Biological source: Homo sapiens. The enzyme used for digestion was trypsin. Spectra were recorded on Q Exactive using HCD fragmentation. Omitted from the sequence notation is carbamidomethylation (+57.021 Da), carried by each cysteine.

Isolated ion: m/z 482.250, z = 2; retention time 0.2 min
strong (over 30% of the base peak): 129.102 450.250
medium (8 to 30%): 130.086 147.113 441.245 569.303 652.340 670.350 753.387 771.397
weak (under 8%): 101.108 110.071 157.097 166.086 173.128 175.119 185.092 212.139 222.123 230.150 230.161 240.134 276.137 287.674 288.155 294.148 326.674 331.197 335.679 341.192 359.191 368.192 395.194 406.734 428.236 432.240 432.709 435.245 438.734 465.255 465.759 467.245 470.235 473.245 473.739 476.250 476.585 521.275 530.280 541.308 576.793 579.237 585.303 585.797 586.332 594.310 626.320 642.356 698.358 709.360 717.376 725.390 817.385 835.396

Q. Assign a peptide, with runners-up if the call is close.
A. SPREVTM[Oxidation]K
Estimated confidence: almost certain
Not ruled out: none close

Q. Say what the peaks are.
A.
101.108  imm(K)
129.102  y1-H2O+
130.086  y1-NH3+
147.113  y1+
157.097  a2+
185.092  b2+
230.150  y2-CH4SO+
276.137  y2-H2O+
294.148  y2+
326.674  b6-H2O++
331.197  y3-CH4SO+
335.679  b6++
341.192  b3+
395.194  y3+
406.734  y7-CH4SO++
438.734  y7++
450.250  precursor-CH4SO++
470.235  b4+
473.245  precursor-H2O++
473.739  precursor-NH3++
476.250  y4-H2O+
541.308  a5+
569.303  b5+
642.356  a6+
652.340  b6-H2O+
670.350  b6+
753.387  b7-CH4SO+
817.385  b7+